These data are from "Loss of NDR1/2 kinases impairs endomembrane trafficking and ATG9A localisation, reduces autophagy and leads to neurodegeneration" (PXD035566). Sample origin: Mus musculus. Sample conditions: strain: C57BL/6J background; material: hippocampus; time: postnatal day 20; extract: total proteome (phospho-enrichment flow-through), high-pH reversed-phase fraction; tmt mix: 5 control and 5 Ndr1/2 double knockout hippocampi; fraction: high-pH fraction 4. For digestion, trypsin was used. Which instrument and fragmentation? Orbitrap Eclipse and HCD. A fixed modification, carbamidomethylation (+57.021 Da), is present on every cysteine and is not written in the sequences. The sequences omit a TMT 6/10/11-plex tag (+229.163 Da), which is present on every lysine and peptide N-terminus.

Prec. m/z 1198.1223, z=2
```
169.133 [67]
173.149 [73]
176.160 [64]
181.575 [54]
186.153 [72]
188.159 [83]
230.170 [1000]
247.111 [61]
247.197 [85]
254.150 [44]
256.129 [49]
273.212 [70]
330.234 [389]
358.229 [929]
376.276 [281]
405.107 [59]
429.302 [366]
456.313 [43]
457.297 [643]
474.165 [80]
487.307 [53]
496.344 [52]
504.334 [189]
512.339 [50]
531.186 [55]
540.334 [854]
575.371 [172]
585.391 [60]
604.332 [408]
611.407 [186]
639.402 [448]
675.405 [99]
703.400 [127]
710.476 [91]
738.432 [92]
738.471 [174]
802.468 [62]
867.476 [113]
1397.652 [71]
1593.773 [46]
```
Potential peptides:
* QVM(ox)VVPVGPTCDEYAQK [0.99]
Matched intensity: 86%; Backbone bonds with an ion: 11 of 16; Protein: Threonine--tRNA ligase 1, cytoplasmic (Tars1, Q9D0R2); Protein positions: 619-635; Taxon: Mus musculus
Annotation:
230.170: intact tag
358.229: b1+
540.334: b3-CH4SO+
457.297: b2+
639.402: b4-CH4SO+
604.332: b3+
330.234: a1+
429.302: a2+
376.276: y1+
504.334: y2+
738.471: b5-CH4SO+
575.371: y3+
703.400: b4+
867.476: y5+
675.405: a4+
738.432: y4+
474.165: internal PTCD
1397.652: y10+
802.468: b5+
247.111: internal VM(ox)
405.107: internal CDE
487.307: y2-NH3+
256.129: internal GPT
1593.773: y12+
254.150: internal PVG